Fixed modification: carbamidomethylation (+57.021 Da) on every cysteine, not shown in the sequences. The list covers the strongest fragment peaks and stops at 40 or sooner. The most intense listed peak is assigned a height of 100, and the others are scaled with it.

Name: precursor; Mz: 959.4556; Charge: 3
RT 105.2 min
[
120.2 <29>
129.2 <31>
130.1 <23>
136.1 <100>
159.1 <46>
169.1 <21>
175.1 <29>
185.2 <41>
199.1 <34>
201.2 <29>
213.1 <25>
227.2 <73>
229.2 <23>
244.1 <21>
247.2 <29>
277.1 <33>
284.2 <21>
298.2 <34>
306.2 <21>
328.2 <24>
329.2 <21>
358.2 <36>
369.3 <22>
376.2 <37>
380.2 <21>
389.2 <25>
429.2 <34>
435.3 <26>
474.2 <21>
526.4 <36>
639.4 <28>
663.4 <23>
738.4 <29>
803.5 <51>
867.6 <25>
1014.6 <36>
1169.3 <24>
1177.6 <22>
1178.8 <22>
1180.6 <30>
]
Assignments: 389.2 (y(3)), 526.4 (y(4)), 639.4 (y(5)), 738.4 (y(6)), 867.6 (y(7)), 1014.6 (y(8)), 1177.6 (y(9)), 803.5 (y(13)²⁺), 159.1 (b(2)), 306.2 (b(3)), 435.3 (b(4)), 129.2 (y(1)-H2O), 663.4 (b(6)-H2O), 120.2 (immonium F), 136.1 (immonium Y)
Peptide call: TGFEVM[Oxidation]VEAGYAPEMAYFEVLHELK
Conf.: highly likely, 90%
Modified residues: oxidation on M6
Mass error: +0.0 ppm
Share of listed intensity explained: 42%
Backbone bonds with an ion: 11 of 24
Protein: Ketol-acid reductoisomerase (NADP(+)) (ilvC, A0QUX8)
Location: 210-234
Taxon: Mycolicibacterium smegmatis

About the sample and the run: Species of origin: Mycolicibacterium smegmatis. Cells grown in 7H9 to OD600 0.8, lysed by lysozyme, bead-beating and sonication; proteins run briefly on SDS-PAGE, in-gel trypsin digestion; nanoLC on Orbitrap Fusion, HCD, label-free. Experimental condition: material: whole cells; medium: Middlebrook 7H9; time: mid-exponential phase (OD600 0.8); genotype: wild type. Digestion protease: trypsin. Run on Orbitrap Fusion. Fragments were measured at unit resolution, so match them within 0.5 m/z.